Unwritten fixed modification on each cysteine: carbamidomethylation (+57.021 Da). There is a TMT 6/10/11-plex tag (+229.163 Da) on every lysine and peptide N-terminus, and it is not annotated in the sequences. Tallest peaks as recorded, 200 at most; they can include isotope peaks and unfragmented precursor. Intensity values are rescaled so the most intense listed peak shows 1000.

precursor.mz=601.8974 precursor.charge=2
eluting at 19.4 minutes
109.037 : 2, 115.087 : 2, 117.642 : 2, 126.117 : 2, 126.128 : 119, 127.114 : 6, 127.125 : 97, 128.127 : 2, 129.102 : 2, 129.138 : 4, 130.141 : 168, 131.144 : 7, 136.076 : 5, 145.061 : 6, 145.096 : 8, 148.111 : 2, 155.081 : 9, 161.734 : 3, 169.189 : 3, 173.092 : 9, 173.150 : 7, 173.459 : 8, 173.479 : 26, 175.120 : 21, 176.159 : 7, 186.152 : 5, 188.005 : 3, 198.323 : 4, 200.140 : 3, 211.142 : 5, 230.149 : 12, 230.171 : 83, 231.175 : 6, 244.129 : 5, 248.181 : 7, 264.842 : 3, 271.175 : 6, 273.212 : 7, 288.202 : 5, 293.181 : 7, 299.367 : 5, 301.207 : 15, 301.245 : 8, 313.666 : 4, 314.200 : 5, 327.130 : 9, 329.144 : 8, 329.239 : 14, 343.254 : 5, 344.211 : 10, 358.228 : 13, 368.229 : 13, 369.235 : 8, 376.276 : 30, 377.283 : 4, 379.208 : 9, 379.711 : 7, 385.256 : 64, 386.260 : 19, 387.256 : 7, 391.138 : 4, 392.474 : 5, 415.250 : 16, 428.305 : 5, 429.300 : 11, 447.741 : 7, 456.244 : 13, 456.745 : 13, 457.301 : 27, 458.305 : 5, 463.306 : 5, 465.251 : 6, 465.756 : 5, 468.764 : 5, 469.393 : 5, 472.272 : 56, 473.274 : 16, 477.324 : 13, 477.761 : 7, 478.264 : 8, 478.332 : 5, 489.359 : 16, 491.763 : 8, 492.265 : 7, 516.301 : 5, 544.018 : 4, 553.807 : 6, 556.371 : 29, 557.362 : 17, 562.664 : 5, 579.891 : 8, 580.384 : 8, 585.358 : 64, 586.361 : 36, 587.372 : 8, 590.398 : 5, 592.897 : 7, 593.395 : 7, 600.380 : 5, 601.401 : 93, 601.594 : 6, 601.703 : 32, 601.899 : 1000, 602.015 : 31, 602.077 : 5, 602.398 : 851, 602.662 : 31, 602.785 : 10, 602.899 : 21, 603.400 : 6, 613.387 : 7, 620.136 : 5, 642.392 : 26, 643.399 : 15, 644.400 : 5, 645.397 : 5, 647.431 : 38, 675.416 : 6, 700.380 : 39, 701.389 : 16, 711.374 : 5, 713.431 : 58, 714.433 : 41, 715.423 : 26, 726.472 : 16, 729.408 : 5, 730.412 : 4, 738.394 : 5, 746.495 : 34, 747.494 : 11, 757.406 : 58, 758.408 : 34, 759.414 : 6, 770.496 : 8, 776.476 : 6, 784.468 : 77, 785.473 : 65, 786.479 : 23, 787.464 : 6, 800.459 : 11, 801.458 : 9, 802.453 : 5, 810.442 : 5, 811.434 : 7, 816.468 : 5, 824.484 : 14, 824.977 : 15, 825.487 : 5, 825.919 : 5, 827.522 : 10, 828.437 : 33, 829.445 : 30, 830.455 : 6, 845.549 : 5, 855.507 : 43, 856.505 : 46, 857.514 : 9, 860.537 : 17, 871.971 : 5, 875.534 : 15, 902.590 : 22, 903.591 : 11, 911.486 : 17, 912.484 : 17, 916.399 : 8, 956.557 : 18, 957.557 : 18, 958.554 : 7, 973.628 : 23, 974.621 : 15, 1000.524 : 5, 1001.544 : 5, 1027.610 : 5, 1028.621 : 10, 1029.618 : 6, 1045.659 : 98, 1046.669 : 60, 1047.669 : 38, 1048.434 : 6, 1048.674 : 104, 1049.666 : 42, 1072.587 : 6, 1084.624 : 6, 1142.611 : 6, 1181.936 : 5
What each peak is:
- y1, 376.276
- y2, 477.324
- y4, 647.431
- y5, 746.495
- y7, 902.590
- b1, 301.207
- b2, 358.228
- b3, 457.301
- b4, 556.371
- b5, 613.387
- b6, 726.472
- b7, 827.522
- a1, 273.212
- a3, 429.300
- precursor-H2O++, 592.897
- precursor++, 601.899
- tag ion, 230.171
- tag reporter, 126.117
- tag reporter, 126.128
- tag reporter, 127.125
- tag reporter, 128.127
- tag reporter, 129.138
- tag reporter, 130.141
- tag reporter, 131.144
- tag ion isotope, 231.175
- b3 isotope, 458.305
- y2 isotope, 478.332
- precursor-H2O++ isotope, 593.395
- precursor++ isotope, 602.398
- precursor++ 2nd isotope, 602.899
- precursor++ 3rd isotope, 603.400
- y5 isotope, 747.494
- y7 isotope, 903.591
Sequence: AGVVGLTK
Chance of being right: 99%
Other possibilities: none in contention
Modifications: only the fixed ones | Calculated mass: 1201.7800 Da | Explained intensity: 54% | Backbone bonds with an ion: 7 of 7 | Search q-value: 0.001 | Taxon: Chlamydomonas reinhardtii | Order taken from the database: none

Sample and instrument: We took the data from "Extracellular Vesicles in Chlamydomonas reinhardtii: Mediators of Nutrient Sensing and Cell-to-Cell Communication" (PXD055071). Organism of origin: Chlamydomonas reinhardtii. enzyme=trypsin. Acquisition: HCD on Orbitrap Fusion.